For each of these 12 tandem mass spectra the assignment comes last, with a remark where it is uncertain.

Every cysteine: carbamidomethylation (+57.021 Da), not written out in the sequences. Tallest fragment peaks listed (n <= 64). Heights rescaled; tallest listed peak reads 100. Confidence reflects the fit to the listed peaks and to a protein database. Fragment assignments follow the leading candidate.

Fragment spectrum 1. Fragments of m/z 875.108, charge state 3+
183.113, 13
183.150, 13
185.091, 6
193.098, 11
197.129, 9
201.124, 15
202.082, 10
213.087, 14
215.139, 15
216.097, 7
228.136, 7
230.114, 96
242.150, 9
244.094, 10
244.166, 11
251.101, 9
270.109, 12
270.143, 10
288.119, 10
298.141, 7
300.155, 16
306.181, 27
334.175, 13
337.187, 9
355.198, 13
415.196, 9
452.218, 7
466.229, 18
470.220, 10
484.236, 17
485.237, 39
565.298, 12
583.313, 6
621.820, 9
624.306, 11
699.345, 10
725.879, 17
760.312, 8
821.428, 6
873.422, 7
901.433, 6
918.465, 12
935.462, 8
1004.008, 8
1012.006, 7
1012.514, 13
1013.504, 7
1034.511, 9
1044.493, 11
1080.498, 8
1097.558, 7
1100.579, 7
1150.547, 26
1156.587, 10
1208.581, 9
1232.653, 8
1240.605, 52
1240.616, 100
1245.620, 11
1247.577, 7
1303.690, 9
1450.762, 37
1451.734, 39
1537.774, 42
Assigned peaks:
270.109: b3-H2O
288.119: b3
300.155: internal-DLA
415.196: internal-WDL
484.236: b5-H2O
583.313: b6-H2O
725.879: y13(2+)
1012.006: y18(2+)
1012.514: y18(2+) M+1
1044.493: y9
1240.605: y11
1450.762: y13
1537.774: y14
Rank 1: EGTLTVWDLASPLPVNQLTCHSGK
Confidence in the match: strong
Mods: only the fixed ones; Protein match: Neutral sphingomyelinase (N-SMase) activation-associated factor (nsmaf, F1QZ06); Order not fixed by the main ion series: E1-T3, L4-V6, W7-A10, P12-L13, P14-V15, N16-K24

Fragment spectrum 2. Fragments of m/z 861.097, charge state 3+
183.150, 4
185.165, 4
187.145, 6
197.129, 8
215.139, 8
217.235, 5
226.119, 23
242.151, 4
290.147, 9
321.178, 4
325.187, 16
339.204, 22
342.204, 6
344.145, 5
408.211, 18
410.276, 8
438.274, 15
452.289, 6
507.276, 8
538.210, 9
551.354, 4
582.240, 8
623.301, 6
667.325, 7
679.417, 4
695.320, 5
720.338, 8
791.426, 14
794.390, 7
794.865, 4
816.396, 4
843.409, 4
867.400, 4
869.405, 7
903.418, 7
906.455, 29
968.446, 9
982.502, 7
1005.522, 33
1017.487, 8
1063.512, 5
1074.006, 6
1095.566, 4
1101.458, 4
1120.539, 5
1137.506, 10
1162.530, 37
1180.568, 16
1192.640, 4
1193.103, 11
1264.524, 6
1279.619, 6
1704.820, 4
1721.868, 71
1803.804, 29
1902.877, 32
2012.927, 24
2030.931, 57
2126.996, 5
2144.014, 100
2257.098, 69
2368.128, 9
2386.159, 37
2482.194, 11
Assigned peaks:
197.129: b2
226.119: internal-PQ
242.151: internal-QI
290.147: y2
325.187: b3
339.204: internal-PQI
410.276: a4
438.274: b4
452.289: internal-PQII
551.354: b5
679.417: b6
720.338: y6
867.400: y7
968.446: y8
1063.512: y19-H2O(2+)
1120.539: y20-NH3(2+)
1162.530: y10
1803.804: y16
1902.877: y17
2012.927: y18-H2O
2030.931: y18
2126.996: y19-NH3
2144.014: y19
2257.098: y20
2368.128: y21-NH3
2482.194: y22
Rank 1: VPQIIQVSERPGDGHTFGFPEDR
Confidence in the match: very strong
Mods: none; Protein match: Fibronectin (fn1b, A2CEW3); Order not fixed by the main ion series: S8-D13, G14-H15, G18-E21, D22-R23

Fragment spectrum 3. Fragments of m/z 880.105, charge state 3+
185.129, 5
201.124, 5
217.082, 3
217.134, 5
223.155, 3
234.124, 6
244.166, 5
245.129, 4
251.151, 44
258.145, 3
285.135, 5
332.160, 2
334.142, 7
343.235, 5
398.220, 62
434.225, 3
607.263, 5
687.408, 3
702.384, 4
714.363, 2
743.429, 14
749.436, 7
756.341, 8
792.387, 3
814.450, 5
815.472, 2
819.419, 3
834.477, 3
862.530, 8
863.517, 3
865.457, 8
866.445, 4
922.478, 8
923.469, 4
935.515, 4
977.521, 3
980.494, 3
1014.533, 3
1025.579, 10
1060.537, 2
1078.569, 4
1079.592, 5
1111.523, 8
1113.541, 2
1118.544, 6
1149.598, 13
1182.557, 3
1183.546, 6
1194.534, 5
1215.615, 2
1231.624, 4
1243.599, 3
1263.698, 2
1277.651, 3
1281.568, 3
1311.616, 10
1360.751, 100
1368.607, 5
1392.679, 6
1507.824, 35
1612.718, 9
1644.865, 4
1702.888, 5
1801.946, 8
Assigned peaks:
217.134: b4-H2O(2+)
258.145: y2-H2O
749.436: b7
862.530: b8
1025.579: b9
1194.534: y10
1281.568: y11
1368.607: y12
1612.718: y14
Rank 1: VLHTVQALYPFSSGNDEELNFEK as its M+1 isotope
Confidence in the match: moderate

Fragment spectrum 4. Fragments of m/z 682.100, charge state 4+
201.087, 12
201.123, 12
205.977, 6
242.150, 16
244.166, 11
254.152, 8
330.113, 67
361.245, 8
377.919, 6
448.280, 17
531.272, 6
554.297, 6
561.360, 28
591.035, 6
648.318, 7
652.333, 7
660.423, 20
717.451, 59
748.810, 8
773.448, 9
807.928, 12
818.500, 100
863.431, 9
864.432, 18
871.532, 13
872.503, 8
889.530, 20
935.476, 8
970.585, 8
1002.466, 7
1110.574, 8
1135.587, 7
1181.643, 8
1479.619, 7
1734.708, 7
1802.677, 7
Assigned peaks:
201.087: b2
201.123: internal-TV
242.150: internal-LQ
330.113: b3-H2O
361.245: y3
448.280: y4
561.360: y5
660.423: y6
717.451: y7
818.500: y8
871.532: y9-H2O
872.503: y9-NH3
889.530: y9
970.585: y10-H2O
Rank 1: EAM[Oxidation]FDTYDTVHAVLQVATGVISTLK
Confidence in the match: strong
Mods: oxidation on M3; Protein match: Argininosuccinate lyase isoform X1 (asl, A0AC58I896); Order not fixed by the main ion series: E1-A2, M3-V16, T23-K25

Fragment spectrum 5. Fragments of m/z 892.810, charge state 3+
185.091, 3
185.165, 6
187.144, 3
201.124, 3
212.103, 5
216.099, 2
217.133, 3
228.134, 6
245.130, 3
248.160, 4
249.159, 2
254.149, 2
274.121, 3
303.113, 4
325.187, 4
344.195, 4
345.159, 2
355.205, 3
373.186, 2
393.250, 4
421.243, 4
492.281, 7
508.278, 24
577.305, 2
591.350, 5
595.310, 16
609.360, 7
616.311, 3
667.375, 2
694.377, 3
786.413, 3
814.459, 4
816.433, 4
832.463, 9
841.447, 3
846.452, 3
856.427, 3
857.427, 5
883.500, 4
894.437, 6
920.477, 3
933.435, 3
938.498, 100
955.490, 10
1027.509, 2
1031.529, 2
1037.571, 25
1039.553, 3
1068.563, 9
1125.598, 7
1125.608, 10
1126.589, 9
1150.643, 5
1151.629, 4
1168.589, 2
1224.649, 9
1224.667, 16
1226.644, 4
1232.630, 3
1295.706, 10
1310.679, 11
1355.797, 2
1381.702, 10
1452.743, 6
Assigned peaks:
185.091: internal-SP
217.133: internal-PF-CO
228.134: internal-GVA
245.130: internal-PF
248.160: y2
274.121: internal-CI
303.113: internal-AAC
344.195: internal-VPF
345.159: internal-ACI
421.243: b4-H2O
492.281: b5-H2O
508.278: y4
577.305: y5-H2O
591.350: b6-H2O
595.310: y5
609.360: b6
694.377: y6
841.447: y7
856.427: b8
920.477: y8-H2O
938.498: y8
955.490: b9
1037.571: y9
1068.563: b10
1125.598: b11
1150.643: y10
1224.667: b12
1295.706: b13
1310.679: y11
1381.702: y12
1452.743: y13
Rank 1: EPVIAVSCVIGVAACIVPFVSPYTK
Confidence in the match: very strong
Mods: only the fixed ones; Protein match: NADH dehydrogenase [ubiquinone] 1 alpha subcomplex subunit 3 (ndufa3, A0A8M1N1B6); Order not fixed by the main ion series: E1-V6, S7-C8, P22-Y23, T24-K25

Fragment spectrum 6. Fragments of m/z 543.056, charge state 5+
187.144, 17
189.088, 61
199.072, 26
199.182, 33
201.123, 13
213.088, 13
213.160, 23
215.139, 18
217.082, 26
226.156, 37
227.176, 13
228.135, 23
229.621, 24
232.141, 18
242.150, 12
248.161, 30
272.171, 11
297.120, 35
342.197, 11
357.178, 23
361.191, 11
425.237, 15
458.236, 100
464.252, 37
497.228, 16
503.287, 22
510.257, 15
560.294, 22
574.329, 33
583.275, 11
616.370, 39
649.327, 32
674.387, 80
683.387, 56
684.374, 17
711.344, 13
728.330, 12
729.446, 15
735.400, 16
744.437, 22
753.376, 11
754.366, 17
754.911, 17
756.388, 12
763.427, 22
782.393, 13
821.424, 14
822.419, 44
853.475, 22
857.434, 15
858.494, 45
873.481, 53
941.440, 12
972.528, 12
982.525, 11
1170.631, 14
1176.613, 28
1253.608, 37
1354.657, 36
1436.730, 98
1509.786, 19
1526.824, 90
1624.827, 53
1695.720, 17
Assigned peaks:
189.088: a2
199.072: b2-H2O
217.082: b2
229.621: y4(2+)
232.141: y2
342.197: y6(2+)
458.236: y4
560.294: y10(2+)
683.387: y6
982.525: y9
1176.613: y11
1436.730: y13
Rank 1: DTEEAAFHTLCPYGHEAVPKPEGR
Confidence in the match: strong
Mods: only the fixed ones; Order not fixed by the main ion series: D1-T2, E3-C11, P12-Y13, E16-V18, P19-K20, P21-E22, G23-R24

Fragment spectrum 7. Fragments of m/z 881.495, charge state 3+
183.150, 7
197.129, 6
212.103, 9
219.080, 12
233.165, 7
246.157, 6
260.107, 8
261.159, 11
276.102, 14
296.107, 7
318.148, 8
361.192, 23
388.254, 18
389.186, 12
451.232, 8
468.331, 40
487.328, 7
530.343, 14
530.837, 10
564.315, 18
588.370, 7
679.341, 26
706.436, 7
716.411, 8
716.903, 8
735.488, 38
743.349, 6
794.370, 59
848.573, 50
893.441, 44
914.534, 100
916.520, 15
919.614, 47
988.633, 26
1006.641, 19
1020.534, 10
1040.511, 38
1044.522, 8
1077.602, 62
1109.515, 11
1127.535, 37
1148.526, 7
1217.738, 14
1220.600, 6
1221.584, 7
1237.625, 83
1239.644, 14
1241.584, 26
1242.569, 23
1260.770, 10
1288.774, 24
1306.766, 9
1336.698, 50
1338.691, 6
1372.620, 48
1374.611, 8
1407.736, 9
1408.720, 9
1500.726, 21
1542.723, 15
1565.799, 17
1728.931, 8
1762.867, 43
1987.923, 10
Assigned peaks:
197.129: internal-VP
260.107: internal-VC
388.254: y4
468.331: b4
487.328: y5
530.343: b11-H2O(2+)
530.837: b11-NH3(2+)
588.370: y6
735.488: b7
848.573: b8
914.534: y9
919.614: b9
988.633: b10-H2O
1006.641: b10
1077.602: y10
1217.738: b13-H2O
1220.600: y11-NH3
1237.625: y11
1288.774: b14-H2O
1306.766: b14
1336.698: y12
1407.736: y13
1565.799: y15
1728.931: b17
Rank 1: RIVVPLGLASAGTAVCYPTQTVGALK
Confidence in the match: very strong
Mods: only the fixed ones; Protein match: MICOS complex subunit (apool, Q58EI3); Order not fixed by the main ion series: R1-V4, P5-G7, G12-T13, P18-Q20, G23-K26

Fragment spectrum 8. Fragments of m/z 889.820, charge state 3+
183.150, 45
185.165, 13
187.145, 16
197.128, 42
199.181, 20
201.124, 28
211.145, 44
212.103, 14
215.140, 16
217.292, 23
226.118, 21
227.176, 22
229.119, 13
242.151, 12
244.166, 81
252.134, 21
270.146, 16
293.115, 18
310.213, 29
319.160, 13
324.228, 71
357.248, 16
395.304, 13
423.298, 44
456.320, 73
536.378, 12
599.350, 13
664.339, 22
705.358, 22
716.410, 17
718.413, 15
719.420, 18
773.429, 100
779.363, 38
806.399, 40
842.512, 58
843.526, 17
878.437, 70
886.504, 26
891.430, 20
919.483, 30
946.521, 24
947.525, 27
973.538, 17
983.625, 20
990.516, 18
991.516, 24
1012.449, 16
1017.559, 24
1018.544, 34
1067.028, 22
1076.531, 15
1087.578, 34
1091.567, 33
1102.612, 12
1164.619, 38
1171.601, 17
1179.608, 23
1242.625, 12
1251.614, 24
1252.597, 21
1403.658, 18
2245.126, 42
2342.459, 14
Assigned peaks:
197.128: b2
244.166: y2
310.213: b3
324.228: internal-PIL
357.248: y3
395.304: a4
423.298: b4
536.378: b5
599.350: internal-PQIFL
842.512: y7
1102.612: y9
1179.608: y20(2+)
2245.126: y19
Rank 1: VPILIGTTNHEFGWM[Oxidation]LPQIFLPK
Confidence in the match: strong
Mods: oxidation on M15; Protein match: Carboxylic ester hydrolase (ces2a, Q08BF1); Order not fixed by the main ion series: V1-P2, G6-W14, M15-L16, P17-F20, P22-K23

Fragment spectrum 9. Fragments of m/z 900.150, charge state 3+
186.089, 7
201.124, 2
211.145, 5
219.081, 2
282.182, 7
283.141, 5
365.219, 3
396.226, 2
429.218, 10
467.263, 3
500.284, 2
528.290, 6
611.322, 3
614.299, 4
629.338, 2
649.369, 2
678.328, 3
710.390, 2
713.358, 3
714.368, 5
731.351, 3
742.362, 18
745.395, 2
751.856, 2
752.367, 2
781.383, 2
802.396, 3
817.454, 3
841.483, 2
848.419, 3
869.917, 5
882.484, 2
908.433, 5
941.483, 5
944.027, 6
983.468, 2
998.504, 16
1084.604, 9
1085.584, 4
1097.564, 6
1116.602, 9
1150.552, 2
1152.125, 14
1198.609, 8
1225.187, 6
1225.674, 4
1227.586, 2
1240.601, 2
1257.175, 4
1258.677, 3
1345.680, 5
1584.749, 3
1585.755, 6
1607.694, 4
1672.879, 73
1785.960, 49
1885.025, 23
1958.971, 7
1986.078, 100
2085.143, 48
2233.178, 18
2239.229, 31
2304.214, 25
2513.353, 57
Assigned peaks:
186.089: b2
201.124: internal-VT
211.145: internal-PI
219.081: internal-AM[Oxidation]
282.182: internal-PIA
283.141: b3
396.226: b4
429.218: internal-PIAM[Oxidation]
467.263: b5
614.299: b6
629.338: internal-PIAM[Oxidation]VT
649.369: b7-CH4SO
713.358: b7
745.395: y6
1116.602: y20(2+)
1152.125: y21(2+)
1225.187: y23-CH4SO(2+)
1257.175: y23(2+)
1672.879: y15
1785.960: y16
1885.025: y17
1986.078: y18
2085.143: y19
2239.229: y21-CH4SO
2513.353: y23
Rank 1: GQPIAM[Oxidation]VTVIPSSNTVSVRPPYVNR
Confidence in the match: strong
Mods: oxidation on M6; Protein match: Carcinoembryonic antigen-related cell adhesion molecule 5 (si:ch211-264f5.6, E9QJI4); Order not fixed by the main ion series: G1-Q2, P11-R19, P20-R25

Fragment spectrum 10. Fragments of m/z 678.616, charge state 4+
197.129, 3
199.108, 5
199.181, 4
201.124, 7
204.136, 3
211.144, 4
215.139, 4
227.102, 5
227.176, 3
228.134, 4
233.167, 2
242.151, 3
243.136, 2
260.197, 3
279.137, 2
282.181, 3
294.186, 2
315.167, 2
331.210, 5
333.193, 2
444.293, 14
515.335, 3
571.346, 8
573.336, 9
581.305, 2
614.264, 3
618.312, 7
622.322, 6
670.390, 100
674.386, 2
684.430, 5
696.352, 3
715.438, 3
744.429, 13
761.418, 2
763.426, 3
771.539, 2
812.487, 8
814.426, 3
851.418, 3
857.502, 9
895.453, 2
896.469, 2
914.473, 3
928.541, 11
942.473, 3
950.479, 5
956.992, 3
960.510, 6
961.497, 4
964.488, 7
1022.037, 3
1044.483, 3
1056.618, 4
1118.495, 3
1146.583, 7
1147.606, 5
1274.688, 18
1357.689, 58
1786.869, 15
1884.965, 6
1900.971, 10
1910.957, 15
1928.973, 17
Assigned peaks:
197.129: internal-TL-H2O
199.108: internal-PE-CO
199.181: internal-LL-CO
201.124: internal-VT
211.144: b2-NH3
215.139: internal-TL
227.102: internal-PE
227.176: internal-LL
242.151: internal-LQ
243.136: internal-EL
331.210: y3
444.293: y4
571.346: b5
573.336: y5
670.390: y6
684.430: b6
812.487: b7
914.473: b15(2+)
950.479: y16(2+)
1786.869: y15
1900.971: a16
1910.957: b16-H2O
1928.973: b16
Rank 1: KVTELLQLCDQLRDDTLPELGVR
Confidence in the match: strong
Mods: only the fixed ones; Protein match: Cysteine--tRNA ligase, cytoplasmic (cars1, E7FDV9); Order not fixed by the main ion series: K1-L5, C9-D15, G21-R23

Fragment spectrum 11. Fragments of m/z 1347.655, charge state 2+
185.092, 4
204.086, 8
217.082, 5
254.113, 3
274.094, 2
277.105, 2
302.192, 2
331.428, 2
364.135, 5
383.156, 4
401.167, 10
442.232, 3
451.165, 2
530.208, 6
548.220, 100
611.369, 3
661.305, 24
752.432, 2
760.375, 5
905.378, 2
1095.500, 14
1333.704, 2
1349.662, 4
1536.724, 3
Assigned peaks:
185.092: internal-PS
217.082: internal-SE
254.113: b3-H2O
277.105: y2
364.135: y3
401.167: internal-DPST
442.232: b5
451.165: y4
530.208: y5-H2O
548.220: y5
661.305: y6
760.375: y7
1536.724: b14
Rank 1: EAAGLPVLTENYYDPSTIVLPSSEE
Confidence in the match: strong
Mods: none; Protein match: NADH dehydrogenase [ubiquinone] 1 beta subcomplex subunit 11, mitochondrial (ndufb11, Q1LYN0); Order not fixed by the main ion series: E1-L5, P6-D14, P15-I18

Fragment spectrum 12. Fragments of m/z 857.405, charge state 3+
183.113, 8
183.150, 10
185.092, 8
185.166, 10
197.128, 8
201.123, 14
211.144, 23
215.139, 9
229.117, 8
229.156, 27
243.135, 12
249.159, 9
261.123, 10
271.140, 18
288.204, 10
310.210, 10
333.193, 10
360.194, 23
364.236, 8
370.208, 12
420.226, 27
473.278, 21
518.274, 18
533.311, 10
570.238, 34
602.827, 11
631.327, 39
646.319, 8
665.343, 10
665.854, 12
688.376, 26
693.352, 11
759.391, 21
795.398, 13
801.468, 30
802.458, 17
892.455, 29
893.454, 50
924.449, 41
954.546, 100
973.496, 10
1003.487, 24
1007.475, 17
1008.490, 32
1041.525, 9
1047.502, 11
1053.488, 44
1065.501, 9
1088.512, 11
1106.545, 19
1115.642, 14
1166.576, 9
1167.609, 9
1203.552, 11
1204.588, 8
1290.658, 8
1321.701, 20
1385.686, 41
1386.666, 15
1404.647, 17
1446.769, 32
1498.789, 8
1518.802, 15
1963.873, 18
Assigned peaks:
333.193: y2
420.226: y3
518.274: b4
533.311: y4
688.376: b6
795.398: y6
801.468: b7
924.449: y7
973.496: b9
1053.488: y8
1166.576: y9
1203.552: b11
1404.647: b13
Rank 1: RVFDLGLGDDDSNLEEDFISWK
Confidence in the match: very strong
Mods: none; Protein match: NADPH--cytochrome P450 reductase (pora, Q499B1); Order not fixed by the main ion series: R1-D4, L5-G6, G8-D9, S12-N13, D17-F18, W21-K22

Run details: The biological material was derived from Danio rerio. Homogenized mandible tissue protein (200 µg) digested by FASP with LysC and trypsin, C18 desalted; nanoUPLC 180 min reversed-phase gradient on Q Exactive HF, positive ESI, Top15 data-dependent HCD. The digesting enzyme was trypsin. The spectra were recorded on Q Exactive HF. Multiply charged fragments may be listed at their singly charged m/z, since the data were charge-deconvoluted.